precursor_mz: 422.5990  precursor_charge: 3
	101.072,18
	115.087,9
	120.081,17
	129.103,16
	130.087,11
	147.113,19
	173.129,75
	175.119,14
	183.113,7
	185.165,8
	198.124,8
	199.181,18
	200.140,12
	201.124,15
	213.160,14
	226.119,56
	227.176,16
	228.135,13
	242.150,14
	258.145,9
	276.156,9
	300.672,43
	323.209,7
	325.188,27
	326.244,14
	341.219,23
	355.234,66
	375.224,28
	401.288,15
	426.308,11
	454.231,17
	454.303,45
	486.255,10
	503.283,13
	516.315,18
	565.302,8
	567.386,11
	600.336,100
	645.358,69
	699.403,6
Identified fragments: immonium Q 101.072; y1-H2O 129.103; y1-NH3 130.087; y1 147.113; int. VL-CO 185.165; int. PQ-CO 198.124; a2 199.181; int. QV-CO 200.140; int. VL 213.160; int. PQ 226.119; b2 227.176; int. QV 228.135; int. LQ 242.150; y2-H2O 258.145; y2 276.156; y5++ 300.672; int. VPQ 325.188; int. LQV 341.219; b3 355.234; y3 375.224; a4 426.308; int. PQVE 454.231; b4 454.303; y4-NH3 486.255; y4 503.283; b5 567.386; y5 600.336; y6 699.403
Possible identities:
1) LLQVLVPQVEK, 99%
Modified residues: none; Molecular formula: C59H104N14O16; Monoisotopic mass: 1264.7755 Da; Error: -0.2 ppm; Bond coverage: 9 of 10; From protein: Protein HID1 (HID1, Q8IV36); Species: Homo sapiens; Observed mass: 1264.775 Da; Order not fixed by the main ion series: none

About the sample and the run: The analysed material came from Homo sapiens. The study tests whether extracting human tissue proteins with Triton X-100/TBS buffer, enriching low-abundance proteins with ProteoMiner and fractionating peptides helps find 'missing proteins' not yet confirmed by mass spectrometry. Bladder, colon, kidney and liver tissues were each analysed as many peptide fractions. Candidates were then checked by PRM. The sample: material: bladder tissue; method: LC-MS/MS, Q Exactive HF. The proteins underwent trypsin digestion. Fragmentation | HCD.